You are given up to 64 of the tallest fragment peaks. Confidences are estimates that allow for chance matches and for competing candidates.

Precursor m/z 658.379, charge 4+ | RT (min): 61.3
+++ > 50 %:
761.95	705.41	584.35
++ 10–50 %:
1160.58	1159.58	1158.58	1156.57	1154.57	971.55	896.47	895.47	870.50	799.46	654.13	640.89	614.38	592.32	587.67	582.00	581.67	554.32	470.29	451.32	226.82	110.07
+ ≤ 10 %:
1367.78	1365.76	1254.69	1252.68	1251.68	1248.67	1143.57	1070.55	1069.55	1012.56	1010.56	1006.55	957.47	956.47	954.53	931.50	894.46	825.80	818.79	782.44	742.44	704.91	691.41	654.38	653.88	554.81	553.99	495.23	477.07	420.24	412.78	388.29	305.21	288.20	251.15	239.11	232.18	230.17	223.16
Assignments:
451.32	y1
614.38	y2
742.44	y3
799.46	y4
870.50	y5
971.55	y6
554.81	y7++
412.78	b2++
470.29	b3++
584.35	b5++
640.89	b6++
705.41	b7++
761.95	b8++
553.99	b9+++
587.67	b10+++
782.44	y4-NH3
895.47	y13-NH3++
653.88	p-H2O++++
654.13	p-NH3++++
223.16	int. LH-CO
239.11	int. HT
251.15	int. LH
110.07	imm H
305.21	cleaved tag
554.32	b9+++ isotope
654.38	p-NH3++++ isotope
Best match: [+304.2071]-SK[+304.2071]DIDIELHTAGQYK[+304.2071]
Match probability: 0.99
Monoisotopic mass: 2629.4897 Da
Explained intensity: 61%
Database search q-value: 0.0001
Order not fixed by the main ion series: S1-K2, I4-D5

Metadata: Digestion was done with trypsin. The data come from Orbitrap Fusion Lumos.